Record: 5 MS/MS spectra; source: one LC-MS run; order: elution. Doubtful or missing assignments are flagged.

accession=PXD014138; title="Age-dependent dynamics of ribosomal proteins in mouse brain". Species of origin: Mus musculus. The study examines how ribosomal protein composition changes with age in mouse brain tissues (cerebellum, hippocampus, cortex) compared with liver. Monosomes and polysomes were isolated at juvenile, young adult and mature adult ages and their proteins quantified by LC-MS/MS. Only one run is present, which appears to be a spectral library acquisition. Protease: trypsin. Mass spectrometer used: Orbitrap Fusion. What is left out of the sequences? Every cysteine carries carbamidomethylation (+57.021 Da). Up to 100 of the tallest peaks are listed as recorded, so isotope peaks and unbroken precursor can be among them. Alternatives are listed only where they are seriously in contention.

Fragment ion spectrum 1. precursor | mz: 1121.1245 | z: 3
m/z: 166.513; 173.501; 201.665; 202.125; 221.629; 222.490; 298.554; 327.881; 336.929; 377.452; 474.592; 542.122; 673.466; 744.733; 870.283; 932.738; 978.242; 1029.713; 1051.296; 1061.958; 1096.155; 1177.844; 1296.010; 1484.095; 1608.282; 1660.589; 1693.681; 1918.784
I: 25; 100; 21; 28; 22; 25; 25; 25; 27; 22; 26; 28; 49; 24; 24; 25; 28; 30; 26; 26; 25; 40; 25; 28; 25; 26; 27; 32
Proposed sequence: not identified

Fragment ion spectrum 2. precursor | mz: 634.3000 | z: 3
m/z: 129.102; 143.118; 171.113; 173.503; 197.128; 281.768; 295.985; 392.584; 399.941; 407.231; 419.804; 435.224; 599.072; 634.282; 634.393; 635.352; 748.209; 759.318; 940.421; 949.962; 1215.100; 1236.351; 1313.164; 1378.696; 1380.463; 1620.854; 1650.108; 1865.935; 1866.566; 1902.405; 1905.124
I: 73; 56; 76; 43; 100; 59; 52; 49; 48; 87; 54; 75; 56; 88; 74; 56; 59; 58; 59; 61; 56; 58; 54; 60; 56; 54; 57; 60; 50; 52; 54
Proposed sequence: unknown

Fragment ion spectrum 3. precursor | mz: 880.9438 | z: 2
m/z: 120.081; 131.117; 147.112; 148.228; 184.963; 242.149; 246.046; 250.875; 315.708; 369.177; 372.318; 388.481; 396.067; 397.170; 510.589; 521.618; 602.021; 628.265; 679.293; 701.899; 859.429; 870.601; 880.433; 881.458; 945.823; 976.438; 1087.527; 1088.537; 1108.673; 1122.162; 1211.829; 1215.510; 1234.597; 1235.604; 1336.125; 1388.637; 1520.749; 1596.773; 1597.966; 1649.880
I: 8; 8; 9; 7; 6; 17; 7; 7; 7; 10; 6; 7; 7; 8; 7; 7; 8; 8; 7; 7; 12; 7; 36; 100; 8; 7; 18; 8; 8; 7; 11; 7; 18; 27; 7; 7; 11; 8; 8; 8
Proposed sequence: IQEGVFDINNEANGIK (90%)
Chemical formula: C76H121N21O27; Bond coverage: 5 of 15; Species: Mus musculus
Fragment matches: y1 = 147.11; y8 = 859.43; y10 = 1087.53; y11 = 1234.60; b2 = 242.15; b15-H2O = 1596.77; immonium F = 120.08; y10 M+1 = 1088.54; y11 M+1 = 1235.60

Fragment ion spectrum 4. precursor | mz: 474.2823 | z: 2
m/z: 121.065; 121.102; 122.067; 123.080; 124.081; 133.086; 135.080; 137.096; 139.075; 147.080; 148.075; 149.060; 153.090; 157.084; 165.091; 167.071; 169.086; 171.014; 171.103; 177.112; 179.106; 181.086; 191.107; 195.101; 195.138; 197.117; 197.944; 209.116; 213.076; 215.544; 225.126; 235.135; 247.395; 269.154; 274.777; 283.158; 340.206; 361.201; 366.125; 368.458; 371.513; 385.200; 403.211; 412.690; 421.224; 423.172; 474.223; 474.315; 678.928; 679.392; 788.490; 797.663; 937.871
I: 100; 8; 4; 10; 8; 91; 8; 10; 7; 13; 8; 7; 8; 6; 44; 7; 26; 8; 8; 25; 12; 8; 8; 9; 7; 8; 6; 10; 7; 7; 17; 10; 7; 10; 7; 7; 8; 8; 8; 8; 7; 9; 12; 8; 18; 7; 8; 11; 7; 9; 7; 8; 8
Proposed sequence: unassigned

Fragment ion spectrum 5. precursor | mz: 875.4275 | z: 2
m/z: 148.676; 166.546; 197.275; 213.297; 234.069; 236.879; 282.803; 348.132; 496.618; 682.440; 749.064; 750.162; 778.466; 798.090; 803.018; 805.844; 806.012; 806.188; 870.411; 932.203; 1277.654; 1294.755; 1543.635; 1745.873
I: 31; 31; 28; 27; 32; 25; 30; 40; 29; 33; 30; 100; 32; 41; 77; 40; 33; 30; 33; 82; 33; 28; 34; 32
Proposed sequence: unknown